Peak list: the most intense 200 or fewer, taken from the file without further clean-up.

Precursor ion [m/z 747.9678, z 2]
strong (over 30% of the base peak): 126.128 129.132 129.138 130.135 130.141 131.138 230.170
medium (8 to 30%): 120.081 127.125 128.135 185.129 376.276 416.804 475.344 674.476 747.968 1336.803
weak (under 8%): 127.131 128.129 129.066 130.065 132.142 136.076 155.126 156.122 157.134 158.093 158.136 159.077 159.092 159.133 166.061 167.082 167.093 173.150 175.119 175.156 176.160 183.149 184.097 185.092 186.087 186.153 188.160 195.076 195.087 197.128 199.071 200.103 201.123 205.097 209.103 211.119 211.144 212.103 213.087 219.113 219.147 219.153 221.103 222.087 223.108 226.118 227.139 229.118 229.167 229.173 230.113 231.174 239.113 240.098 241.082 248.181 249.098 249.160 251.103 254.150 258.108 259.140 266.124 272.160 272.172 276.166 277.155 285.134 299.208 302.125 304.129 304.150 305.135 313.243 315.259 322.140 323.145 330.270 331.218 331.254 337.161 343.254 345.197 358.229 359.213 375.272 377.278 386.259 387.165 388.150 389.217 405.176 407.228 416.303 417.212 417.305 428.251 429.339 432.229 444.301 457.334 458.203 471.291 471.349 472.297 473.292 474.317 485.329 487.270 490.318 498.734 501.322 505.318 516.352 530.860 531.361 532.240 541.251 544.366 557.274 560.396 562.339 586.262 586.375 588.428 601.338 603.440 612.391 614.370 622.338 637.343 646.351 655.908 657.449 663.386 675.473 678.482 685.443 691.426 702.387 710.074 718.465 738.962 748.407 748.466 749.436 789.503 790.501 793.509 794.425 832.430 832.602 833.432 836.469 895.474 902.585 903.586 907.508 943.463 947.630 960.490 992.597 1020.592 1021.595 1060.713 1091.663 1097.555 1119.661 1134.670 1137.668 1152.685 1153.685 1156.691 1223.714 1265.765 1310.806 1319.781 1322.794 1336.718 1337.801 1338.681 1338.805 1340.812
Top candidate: LASYLDK[+229.1629]VK[+229.1629]
Conf.: 0.99
Modified residues: a TMT 6/10/11-plex tag on K7 and a TMT 6/10/11-plex tag on K9
Calculated mass: 1493.9223 Da
Cleavages seen: 8 of 8
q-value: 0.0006
Organism: Mus musculus
Residues the ladder does not order: none
Ions assigned: 126.128 tag reporter | 127.125 tag reporter | 127.131 tag reporter | 128.129 tag reporter | 128.135 tag reporter | 129.132 tag reporter | 129.138 tag reporter | 130.135 tag reporter | 130.141 tag reporter | 131.138 tag reporter | 132.142 tag reporter iso1 | 136.076 Imm-Y | 157.134 a2 | 158.136 a2 iso1 | 185.129 b2 | 230.170 intact tag | 231.174 intact tag iso1 | 254.150 b3-H2O | 272.160 b3 | 304.129 internal ASY-H2O | 305.135 internal ASY-H2O iso1 | 322.140 internal ASY | 376.276 y1 | 377.278 y1 iso1 | 417.212 b4-H2O | 457.334 y2-H2O | 474.317 y4(2+) | 475.344 y2 | 530.860 y5(2+) | 531.361 y5(2+) iso1 | 586.375 internal LDK[+229.1629] | 612.391 y6(2+) | 655.908 y7(2+) | 685.443 internal LDK[+229.1629]V | 691.426 y8(2+) | 738.962 parent-H2O(2+) | 747.968 parent(2+) | 748.466 parent(2+) iso1 | 749.436 internal YLDK[+229.1629] | 832.602 y3 | 947.630 y4 | 992.597 a7 | 1020.592 b7 | 1021.595 b7 iso1 | 1060.713 y5 | 1091.663 a8 | 1119.661 b8 | 1310.806 y7

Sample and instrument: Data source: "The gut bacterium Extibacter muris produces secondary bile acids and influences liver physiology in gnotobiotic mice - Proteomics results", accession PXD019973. Sample from Mus musculus. Sample conditions: material: liver. The digestion used trypsin. Acquired on Q Exactive HF.